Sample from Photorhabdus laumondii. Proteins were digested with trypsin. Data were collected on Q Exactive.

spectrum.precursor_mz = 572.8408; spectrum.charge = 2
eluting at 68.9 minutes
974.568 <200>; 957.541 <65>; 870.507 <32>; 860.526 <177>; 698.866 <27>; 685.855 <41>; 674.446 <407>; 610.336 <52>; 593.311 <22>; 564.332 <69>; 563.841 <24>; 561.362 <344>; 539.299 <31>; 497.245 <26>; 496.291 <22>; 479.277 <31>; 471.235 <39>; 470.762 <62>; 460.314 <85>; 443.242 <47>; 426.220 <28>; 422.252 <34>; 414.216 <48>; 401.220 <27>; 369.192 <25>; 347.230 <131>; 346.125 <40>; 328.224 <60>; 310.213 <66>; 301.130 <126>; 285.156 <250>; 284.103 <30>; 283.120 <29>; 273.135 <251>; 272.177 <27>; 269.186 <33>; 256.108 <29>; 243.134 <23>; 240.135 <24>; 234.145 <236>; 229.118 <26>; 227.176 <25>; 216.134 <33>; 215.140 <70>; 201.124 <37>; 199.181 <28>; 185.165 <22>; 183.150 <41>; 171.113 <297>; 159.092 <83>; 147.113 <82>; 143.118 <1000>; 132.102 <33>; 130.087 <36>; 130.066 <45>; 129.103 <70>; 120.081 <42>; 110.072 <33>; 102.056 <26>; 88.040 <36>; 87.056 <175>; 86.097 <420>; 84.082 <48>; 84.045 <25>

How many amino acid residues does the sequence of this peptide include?
10 residues long.

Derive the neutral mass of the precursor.
1143.667 Da, where the mass equals 2 times (m/z − 1.00728).

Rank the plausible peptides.
#1 GINWITLLSK (99%)

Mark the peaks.
y1 (147.113); y2 (234.145); y3 (347.230); y4 (460.314); y5 (561.362); y6 (674.446); y7 (860.526); y8 (974.568); b2 (171.113); b3 (285.156); b4 (471.235); y1-H2O (129.103); y1-NH3 (130.087); y2-H2O (216.134); y5-H2O(2+) (272.177); y7-NH3(2+) (422.252); y8-NH3 (957.541); y8-NH3(2+) (479.277); a2 (143.118); a4 (443.242); prec-H2O(2+) (563.841); prec-NH3(2+) (564.332); int(LL-CO) (199.181); int(LS) (201.124); int(IT) (215.140); int(LL) (227.176); int(NW-CO) (273.135); int(NW) (301.130); int(ITL-H2O) (310.213); int(ITL) (328.224); int(WIT) (401.220); int(INW) (414.216); immonium K-NH3 (84.082); immonium L/I (86.097); immonium N (87.056); immonium W (159.092)

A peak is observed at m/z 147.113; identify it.
mz=147.113; ion=y1; description=the last residue (K), charge 1+

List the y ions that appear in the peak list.
y1, y2, y3, y4, y5, y6, y7 and y8.

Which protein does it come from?
DUF3396 domain-containing protein (GPY51_14890, A0A6L9JLH3), residues 216 to 225 (not unique: other genes encoding it, 4).